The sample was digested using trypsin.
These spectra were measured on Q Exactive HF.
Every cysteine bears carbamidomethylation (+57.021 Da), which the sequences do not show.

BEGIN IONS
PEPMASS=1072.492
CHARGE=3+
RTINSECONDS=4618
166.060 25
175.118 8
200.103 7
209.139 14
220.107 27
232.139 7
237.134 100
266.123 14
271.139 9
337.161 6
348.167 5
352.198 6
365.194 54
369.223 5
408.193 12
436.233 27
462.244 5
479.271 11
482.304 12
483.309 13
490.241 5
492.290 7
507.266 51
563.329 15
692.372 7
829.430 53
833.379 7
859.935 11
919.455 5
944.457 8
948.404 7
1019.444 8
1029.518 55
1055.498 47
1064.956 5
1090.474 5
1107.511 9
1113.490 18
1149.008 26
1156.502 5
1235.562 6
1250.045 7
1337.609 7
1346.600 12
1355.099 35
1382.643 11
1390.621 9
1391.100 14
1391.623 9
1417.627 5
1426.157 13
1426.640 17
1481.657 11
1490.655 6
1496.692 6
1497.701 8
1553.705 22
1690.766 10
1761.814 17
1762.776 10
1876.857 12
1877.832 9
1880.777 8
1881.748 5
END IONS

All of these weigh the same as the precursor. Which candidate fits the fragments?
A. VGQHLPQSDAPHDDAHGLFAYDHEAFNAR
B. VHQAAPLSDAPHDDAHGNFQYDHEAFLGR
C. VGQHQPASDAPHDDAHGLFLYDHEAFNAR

It is B, VHQAAPLSDAPHDDAHGNFQYDHEAFLGR.

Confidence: 0.99
Peak annotations: {"y_1+": 175.118, "QA internal": 200.103, "a_2+": 209.139, "y_2+": 232.139, "b_2+": 237.134, "HQ internal": 266.123, "QAA internal": 271.139, "HQA internal": 337.161, "b_3-NH3+": 348.167, "b_3+": 365.194, "b_4+": 436.233, "a_5+": 479.271, "b_5-NH3+": 490.241, "y_4+": 492.290, "b_5+": 507.266, "y_5+": 563.329, "y_6+": 692.372, "y_7+": 829.430, "b_9+": 919.455, "y_8+": 944.457, "y_18++": 1064.956, "y_9+": 1107.511, "y_19++": 1113.490, "y_20++": 1149.008, "y_10+": 1235.562, "y_22++": 1250.045, "y_24-NH3++": 1346.600, "y_24++": 1355.099, "y_11+": 1382.643, "y_25++": 1390.621, "y_26-NH3++": 1417.627, "y_26++": 1426.157, "y_27-NH3++": 1481.657, "y_12+": 1496.692, "y_12+ M+1": 1497.701, "y_13+": 1553.705, "y_14+": 1690.766, "y_15+": 1761.814}